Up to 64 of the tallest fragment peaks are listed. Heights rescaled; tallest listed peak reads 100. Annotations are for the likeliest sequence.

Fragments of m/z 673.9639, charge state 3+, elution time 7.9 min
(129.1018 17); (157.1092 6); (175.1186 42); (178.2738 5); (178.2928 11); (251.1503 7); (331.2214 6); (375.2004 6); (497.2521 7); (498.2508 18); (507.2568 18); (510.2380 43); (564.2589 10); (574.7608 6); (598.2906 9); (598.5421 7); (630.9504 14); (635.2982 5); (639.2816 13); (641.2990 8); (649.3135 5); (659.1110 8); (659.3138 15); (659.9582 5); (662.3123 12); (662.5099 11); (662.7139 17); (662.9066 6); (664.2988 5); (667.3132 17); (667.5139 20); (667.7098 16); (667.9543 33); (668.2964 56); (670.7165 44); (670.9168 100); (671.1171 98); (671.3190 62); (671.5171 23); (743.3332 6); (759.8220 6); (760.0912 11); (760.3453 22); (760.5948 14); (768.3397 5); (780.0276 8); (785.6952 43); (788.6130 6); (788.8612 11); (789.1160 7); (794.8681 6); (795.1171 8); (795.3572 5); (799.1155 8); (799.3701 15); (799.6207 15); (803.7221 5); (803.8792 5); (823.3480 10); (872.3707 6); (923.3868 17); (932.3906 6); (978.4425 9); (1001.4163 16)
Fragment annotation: {"y1 +R": 175.1186, "y3 +AE": 375.2004, "y8^2": 510.2380, "y9^2 +E": 574.7608, "y10^2 +E": 639.2816, "y13^3 +RQE": 564.2589, "y15^3 +AE": 630.9504, "b6": 743.3332, "b7 +E": 872.3707, "b8 +E": 1001.4163, "b13^2": 823.3480, "b15^2 +AE": 923.3868, "y1-H2O": 157.1092}
Candidate sequences:
1. EAERQEEEARQC[+57.0215]EAER 90%
PTMs: carbamidomethylation on C12; Calculated mass: 2018.8712 Da; Intensity explained: 18%; Cleavages seen: 7 of 15; Protein: Capping protein-inhibiting regulator of actin dynamics (Cracd, Q5PR69); Protein's organism: Mus musculus

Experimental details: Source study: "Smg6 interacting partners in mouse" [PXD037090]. The sample material stems from Mus musculus. The sample: material: chromatoid body from testis; genotype: control (Smg6 floxed, Ngn3-Cre negative); extract: DDX4 immunoprecipitation (chromatoid body isolation). Peptides were generated by digestion with trypsin. MS/MS on LTQ Orbitrap Elite, fragmentation by HCD.